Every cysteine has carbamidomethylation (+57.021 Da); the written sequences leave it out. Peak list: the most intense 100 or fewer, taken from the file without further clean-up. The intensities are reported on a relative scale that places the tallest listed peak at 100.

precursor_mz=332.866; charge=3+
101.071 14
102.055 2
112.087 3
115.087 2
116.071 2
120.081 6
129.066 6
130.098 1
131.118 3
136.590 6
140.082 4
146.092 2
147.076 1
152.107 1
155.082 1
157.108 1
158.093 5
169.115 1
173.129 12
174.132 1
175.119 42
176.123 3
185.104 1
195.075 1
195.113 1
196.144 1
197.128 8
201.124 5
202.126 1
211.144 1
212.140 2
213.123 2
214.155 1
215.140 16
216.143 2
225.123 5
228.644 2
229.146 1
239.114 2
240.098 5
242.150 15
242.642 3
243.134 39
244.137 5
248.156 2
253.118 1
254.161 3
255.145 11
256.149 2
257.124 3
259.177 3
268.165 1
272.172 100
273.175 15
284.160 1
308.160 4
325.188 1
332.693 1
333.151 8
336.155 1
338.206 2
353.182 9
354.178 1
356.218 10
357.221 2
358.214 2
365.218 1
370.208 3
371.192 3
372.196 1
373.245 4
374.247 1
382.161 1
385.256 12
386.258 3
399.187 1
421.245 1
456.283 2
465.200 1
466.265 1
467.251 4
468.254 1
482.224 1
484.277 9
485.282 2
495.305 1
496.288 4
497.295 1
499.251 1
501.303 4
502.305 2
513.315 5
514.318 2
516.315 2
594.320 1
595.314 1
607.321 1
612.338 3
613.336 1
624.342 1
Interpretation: LELQQLPR
Confidence: firm
Alternatives: none found
PTMs: none
Formula: C44H77N13O13
Monoisotopic mass: 995.5764 Da
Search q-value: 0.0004
Measured neutral mass: 995.576 Da
Assigned peaks: 101.071 Imm-Q | 102.055 Imm-E | 112.087 Imm-R-NH3 | 136.590 y2++ | 157.108 y1-H2O | 158.093 y1-NH3 | 175.119 y1 | 176.123 y1 isotope | 211.144 internal-LP | 214.155 internal-LQ-CO | 215.140 a2 | 216.143 a2 isotope | 225.123 b2-H2O | 242.150 internal-LQ | 243.134 b2 | 244.137 b2 isotope | 254.161 y2-H2O | 255.145 y2-NH3 | 256.149 y2-NH3 isotope | 257.124 internal-QQ | 272.172 y2 | 273.175 y2 isotope | 338.206 b3-H2O | 353.182 internal-ELQ-H2O | 356.218 b3 | 357.221 b3 isotope | 370.208 internal-LQQ | 371.192 internal-ELQ | 372.196 internal-ELQ isotope | 385.256 y3 | 386.258 y3 isotope | 456.283 a4 | 466.265 b4-H2O | 467.251 b4-NH3 | 468.254 b4-NH3 isotope | 484.277 b4 | 485.282 b4 isotope | 495.305 y4-H2O | 496.288 y4-NH3 | 497.295 y4-NH3 isotope | 499.251 internal-ELQQ | 513.315 y4 | 514.318 y4 isotope | 594.320 b5-H2O | 595.314 b5-NH3 | 612.338 b5 | 613.336 b5 isotope | 624.342 y5-NH3

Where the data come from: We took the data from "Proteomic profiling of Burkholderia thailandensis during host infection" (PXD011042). Species in the dataset: Homo sapiens and Burkholderia thailandensis. Experimental condition: extract: total lysate (input); fraction: gel band 10. The digestion used trypsin. The instrument in this experiment was Q Exactive.